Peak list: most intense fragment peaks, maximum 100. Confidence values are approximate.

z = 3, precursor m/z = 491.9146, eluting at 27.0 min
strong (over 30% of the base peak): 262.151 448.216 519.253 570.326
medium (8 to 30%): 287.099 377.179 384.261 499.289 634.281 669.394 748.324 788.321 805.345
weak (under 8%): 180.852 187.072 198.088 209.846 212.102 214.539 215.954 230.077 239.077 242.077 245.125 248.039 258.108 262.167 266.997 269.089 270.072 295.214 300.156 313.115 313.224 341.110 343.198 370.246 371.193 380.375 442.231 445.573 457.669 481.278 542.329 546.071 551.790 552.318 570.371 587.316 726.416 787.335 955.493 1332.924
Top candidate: KAIADAVGNDAADSR
Probability: 99%
PTMs: none | Elemental formula: C59H100N20O24 | Monoisotopic mass: 1472.7219 Da | Intensity explained: 83% | Protein match: Fumarate hydratase class I (fumA, Q8KE57) | Location: 18-32 | Taxon: Chlorobaculum tepidum | Observed mass: 1472.722 Da | Order not shown by the fragments: K1-I3, S14-R15
Matched peaks: 187.07 internal-AD | 230.08 internal-ND | 245.13 y2-NH3 | 258.11 internal-ADA | 262.15 y2 | 287.10 internal-GND | 295.21 b3-H2O | 300.16 internal-IAD | 313.22 b3 | 371.19 internal-AIAD | 377.18 y3 | 384.26 b4 | 448.22 y4 | 481.28 b5-H2O | 499.29 b5 | 519.25 y5 | 542.33 a6 | 552.32 b6-H2O | 570.33 b6 | 634.28 y6 | 669.39 b7 | 726.42 b8 | 748.32 y7 | 787.34 y8-H2O | 788.32 y8-NH3 | 805.35 y8 | 955.49 b10

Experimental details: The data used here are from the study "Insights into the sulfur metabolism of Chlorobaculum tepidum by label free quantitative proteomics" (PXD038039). Organism: Chlorobaculum tepidum TLS. The sample: material: extracellular sulfur globules; time: 20 hours post incubation. Proteins were digested with trypsin. Precursor fragmentation: HCD.